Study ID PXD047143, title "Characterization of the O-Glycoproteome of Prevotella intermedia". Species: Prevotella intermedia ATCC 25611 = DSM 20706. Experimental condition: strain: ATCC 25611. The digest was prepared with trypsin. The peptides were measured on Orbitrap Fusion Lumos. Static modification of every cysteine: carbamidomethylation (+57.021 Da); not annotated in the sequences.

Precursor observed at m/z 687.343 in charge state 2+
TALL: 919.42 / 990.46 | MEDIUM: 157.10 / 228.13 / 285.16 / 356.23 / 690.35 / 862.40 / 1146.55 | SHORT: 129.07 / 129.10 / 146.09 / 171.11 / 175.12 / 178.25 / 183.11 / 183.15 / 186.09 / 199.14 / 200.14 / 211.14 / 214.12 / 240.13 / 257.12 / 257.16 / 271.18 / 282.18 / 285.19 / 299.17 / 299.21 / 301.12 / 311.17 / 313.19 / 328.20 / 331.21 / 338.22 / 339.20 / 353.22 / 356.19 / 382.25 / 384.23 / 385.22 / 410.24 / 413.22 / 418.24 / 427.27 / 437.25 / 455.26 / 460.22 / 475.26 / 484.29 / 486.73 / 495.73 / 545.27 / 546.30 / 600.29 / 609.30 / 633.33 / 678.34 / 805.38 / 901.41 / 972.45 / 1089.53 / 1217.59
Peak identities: 175.12 y1 +R, 331.21 y3 +GV, 418.24 y4 +S, 475.26 y5 +G, 546.30 y6 +A, 633.33 y7 +S, 690.35 y8 +G, 805.38 y9 +D, 862.40 y10 +G, 919.42 y11 +G, 460.22 y11 2+, 990.46 y12 +A, 495.73 y12 2+, 1089.53 y13 +V, 545.27 y13 2+, 1146.55 y14 +G, 1217.59 y15 +A, 609.30 y15 2+, 157.10 b2 +GV, 228.13 b3 +A, 285.16 b4 +G, 384.23 b5 +V, 455.26 b6 +A, 257.16 y2-NH3, 901.41 y11-H2O, 972.45 y12-H2O, 486.73 y12-H2O 2+, 600.29 y15-H2O 2+, 437.25 b6-H2O, 129.10 a2, 200.14 a3, 356.23 a5, 427.27 a6, 678.34 p-H2O 2+, 129.07 internal-AG, 171.11 internal-VA, 186.09 internal-AGG, 299.17 internal-AGVA, 301.12 internal-AGGD
Proposed peptide: GVAGVAGGDGSAGSGVR
Conf.: almost certain, 99%
Mods: none | Elemental formula: C54H92N20O22 | Bond coverage: 14 of 16 | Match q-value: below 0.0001 | Organism: Prevotella intermedia